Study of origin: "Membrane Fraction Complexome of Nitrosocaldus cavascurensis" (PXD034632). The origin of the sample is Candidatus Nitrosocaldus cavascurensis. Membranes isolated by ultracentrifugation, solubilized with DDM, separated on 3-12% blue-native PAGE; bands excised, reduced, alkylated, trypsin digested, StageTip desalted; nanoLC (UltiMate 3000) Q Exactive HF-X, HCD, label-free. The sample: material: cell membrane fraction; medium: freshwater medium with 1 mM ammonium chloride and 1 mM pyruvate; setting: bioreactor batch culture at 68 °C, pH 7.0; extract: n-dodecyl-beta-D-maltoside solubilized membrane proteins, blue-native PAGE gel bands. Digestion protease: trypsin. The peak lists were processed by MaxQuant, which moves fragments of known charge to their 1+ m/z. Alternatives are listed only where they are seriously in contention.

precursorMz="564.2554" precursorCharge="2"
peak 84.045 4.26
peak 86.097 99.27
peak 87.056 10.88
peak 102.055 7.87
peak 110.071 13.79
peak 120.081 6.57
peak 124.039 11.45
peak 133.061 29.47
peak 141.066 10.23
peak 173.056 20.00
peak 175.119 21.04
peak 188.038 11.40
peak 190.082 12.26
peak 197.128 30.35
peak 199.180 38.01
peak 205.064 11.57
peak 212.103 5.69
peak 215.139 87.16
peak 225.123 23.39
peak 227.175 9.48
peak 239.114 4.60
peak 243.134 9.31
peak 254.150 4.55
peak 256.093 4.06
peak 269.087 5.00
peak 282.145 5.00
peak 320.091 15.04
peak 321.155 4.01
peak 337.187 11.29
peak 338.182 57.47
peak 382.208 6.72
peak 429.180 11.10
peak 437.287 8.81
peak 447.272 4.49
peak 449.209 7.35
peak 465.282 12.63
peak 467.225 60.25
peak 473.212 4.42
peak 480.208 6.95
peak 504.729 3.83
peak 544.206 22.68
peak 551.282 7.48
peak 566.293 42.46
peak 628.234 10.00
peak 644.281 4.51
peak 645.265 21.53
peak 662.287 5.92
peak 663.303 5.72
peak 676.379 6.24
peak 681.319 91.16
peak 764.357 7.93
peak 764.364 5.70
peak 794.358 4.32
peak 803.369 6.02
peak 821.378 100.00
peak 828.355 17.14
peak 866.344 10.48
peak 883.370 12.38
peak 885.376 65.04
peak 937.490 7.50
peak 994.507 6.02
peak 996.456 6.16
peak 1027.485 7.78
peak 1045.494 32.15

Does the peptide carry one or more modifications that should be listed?
Yes. Modification list: oxidation on M4.

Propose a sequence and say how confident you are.
ELGM(ox)DVEYR
Match probability: 99%

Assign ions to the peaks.
84.045: imm. E-H2O
86.097: imm. L/I
102.055: a1
175.119: y1
205.064: int GM(ox)
215.139: a2
225.123: b2-H2O
243.134: b2
282.145: b3-H2O
320.091: int GM(ox)D
321.155: y2-NH3
338.182: y2
429.180: b4-H2O
449.209: y3-H2O
467.225: y3
544.206: b5-H2O
566.293: y4
663.303: y5-H2O
681.319: y5
764.357: y6-CH4SO
821.378: y7-CH4SO
828.355: y6
885.376: y7